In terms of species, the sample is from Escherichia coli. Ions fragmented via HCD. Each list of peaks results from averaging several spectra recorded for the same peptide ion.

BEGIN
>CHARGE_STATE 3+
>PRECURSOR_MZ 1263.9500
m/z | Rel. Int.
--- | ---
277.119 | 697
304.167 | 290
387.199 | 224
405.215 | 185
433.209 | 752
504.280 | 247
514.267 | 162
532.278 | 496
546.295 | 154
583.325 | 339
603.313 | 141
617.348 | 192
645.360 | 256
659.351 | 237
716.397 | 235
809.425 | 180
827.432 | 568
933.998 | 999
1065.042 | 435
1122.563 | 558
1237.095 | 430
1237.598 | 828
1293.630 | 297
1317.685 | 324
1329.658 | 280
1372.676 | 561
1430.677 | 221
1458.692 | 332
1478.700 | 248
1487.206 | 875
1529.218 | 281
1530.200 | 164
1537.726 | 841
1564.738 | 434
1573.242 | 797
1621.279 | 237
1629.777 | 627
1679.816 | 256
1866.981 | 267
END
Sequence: GVFEVLATGGDSALGGDDFDHLLADYIREQAGIPDR, probability 0.90
Molecular formula: C166H253N45O57
Matched intensity: 84%
From protein: Chaperone protein HscA (hscA, P0A6Z1)
Residues: 223-258
Order not fixed by the main ion series: G1-F3, G10-D11, S12-A13, G15-D17, F19-D20, H21-D25, Y26-I33, P34-R36
Ions assigned: y3 +PDR 387.199, y11^2+ 659.351, y16 1866.981, y16^2+ 933.998, y18^2+ +FD 1065.042, y19^2+ +D 1122.563, y23^2+ 1293.630, y25^2+ +SA 1372.676, y27^2+ +GD 1458.692, y28^2+ +G 1487.206, y29^2+ +T 1537.726, y30^2+ +A 1573.242, y31^2+ +L 1629.777, b3 +GVF 304.167, b4 +E 433.209, b5 +V 532.278, b6 +L 645.360, b7 +A 716.397, b14 1317.685, b25^2+ 1237.095, y28-NH3^2+ 1478.700, y29-NH3^2+ 1529.218, y30-NH3^2+ 1564.738, y31-NH3^2+ 1621.279, b5-H2O 514.267, a4 405.215, a5 504.280, int. FE 277.119, b25^2+ isotope 1237.598